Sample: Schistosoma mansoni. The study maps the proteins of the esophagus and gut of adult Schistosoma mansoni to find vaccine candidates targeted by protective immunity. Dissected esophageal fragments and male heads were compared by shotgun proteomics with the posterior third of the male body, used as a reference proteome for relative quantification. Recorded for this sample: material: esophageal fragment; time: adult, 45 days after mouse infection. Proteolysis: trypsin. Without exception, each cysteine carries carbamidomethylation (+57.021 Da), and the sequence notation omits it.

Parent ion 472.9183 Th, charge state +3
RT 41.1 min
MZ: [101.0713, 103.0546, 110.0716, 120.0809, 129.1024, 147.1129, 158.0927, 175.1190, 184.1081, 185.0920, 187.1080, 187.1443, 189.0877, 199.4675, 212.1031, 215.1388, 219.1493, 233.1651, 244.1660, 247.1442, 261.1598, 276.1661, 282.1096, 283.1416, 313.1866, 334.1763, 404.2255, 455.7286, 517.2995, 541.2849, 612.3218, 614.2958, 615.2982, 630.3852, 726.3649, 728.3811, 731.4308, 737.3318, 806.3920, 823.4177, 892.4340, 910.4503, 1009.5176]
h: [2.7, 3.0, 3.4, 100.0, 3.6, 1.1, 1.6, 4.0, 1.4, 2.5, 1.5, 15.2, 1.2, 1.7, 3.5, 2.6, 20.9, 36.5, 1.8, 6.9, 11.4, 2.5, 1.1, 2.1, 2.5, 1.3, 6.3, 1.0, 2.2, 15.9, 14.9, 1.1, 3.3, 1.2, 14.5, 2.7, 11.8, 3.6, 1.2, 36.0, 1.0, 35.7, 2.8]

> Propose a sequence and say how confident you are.
  FLFVSPNAHQTR	99%

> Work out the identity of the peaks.
120.0809: Imm-F; 233.1651: a2; 823.4177: y7; 910.4503: y8; 219.1493: internal FV-CO; 541.2849: y4; 612.3218: y5; 726.3649: y6; 261.1598: b2; 247.1442: internal FV; 404.2255: y3; 175.1190: y1; 212.1031: internal PN; 110.0716: Imm-H; 1009.5176: y9; 101.0713: Imm-Q; 276.1661: y2; 185.0920: internal SP; 283.1416: internal PNA; 158.0927: y1-NH3; 187.1080: internal VS; 184.1081: internal PN-CO; 334.1763: internal FVS; 806.3920: y7-NH3; 455.7286: y8++; 892.4340: y8-H2O

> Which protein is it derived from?
Putative microtubule-associated protein (A0A3Q0KMF1), residues 481 to 492 (not unique: other genes encoding it, 1).

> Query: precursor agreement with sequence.
The calculated value is m/z 472.9176, and the resulting error is +1.5 ppm.

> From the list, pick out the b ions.
b2.